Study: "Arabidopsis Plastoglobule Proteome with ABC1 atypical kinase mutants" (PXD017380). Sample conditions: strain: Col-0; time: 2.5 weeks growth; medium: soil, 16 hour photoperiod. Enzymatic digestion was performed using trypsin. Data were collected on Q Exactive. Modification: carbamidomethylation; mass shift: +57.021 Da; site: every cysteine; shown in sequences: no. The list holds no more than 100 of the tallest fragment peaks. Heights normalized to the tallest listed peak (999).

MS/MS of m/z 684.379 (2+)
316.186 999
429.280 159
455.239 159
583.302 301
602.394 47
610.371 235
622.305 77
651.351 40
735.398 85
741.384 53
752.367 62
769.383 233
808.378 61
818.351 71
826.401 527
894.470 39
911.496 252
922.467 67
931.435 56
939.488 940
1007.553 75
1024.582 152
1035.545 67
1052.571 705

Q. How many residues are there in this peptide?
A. Residue count: 12.

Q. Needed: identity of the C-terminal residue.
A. Residue: leucine or isoleucine (L/I).

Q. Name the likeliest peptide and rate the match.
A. GFLHQWGILPSL
Estimated confidence: high

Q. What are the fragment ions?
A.
316.186,y3
455.239,b4
583.302,b5
741.384,a6
769.383,b6
808.378,b7-H2O
826.401,b7
911.496,a8
922.467,b8-NH3
939.488,b8
1024.582,a9
1035.545,b9-NH3
1052.571,b9